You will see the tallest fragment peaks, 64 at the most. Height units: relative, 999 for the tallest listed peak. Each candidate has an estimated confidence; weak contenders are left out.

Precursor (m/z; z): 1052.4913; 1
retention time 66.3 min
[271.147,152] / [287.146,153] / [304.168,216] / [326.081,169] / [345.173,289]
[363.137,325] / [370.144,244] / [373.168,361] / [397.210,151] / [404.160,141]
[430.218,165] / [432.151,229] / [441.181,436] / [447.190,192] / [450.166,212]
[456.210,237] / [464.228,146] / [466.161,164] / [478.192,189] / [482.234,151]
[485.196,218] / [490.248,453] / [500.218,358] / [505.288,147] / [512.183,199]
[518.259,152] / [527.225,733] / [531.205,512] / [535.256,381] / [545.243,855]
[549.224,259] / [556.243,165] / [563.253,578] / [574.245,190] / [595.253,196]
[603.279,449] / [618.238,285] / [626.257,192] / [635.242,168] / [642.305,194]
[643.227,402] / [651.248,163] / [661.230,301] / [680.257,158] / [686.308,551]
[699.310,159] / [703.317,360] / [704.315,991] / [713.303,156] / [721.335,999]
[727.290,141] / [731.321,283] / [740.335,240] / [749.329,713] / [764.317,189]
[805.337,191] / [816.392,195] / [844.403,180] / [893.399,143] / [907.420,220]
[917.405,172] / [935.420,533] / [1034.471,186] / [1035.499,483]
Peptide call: GM(+15.99)ASSIWWV, 80%; or GM(+15.99)ASSLWWV, 20%
Neutral mass: 1051.484 Da
Assigned peaks, taking the likeliest candidate: 304.168 = y2 | 490.248 = y3 | 363.137 = b4 | 450.166 = b5 | 563.253 = b6 | 749.329 = b7 | 935.420 = b8 | 432.151 = b5-H2O | 545.243 = b6-H2O | 731.321 = b7-H2O | 917.405 = b8-H2O | 535.256 = a6 | 721.335 = a7 | 907.420 = a8 | 1034.471 = prec-H2O

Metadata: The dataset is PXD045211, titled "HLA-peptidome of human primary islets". The sample material stems from Homo sapiens. The study asks how interferon-alpha changes the HLA class I peptide repertoire presented by pancreatic beta cells, relevant to type 1 diabetes. This dataset holds the validation arm: HLA-I-bound peptides eluted from untreated primary human islet preparations from two non-diabetic donors, each injected twice. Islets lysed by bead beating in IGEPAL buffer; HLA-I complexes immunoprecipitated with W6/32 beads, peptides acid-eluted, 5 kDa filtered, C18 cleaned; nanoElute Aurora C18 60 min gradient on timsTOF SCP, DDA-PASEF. Recorded for this sample: material: pancreatic islets; clinical group: non-diabetic donor; treatment: none (untreated); extract: HLA class I-bound peptides (W6/32 immunoprecipitation). The peptides were measured without protease digestion. The instrument used was timsTOF SCP.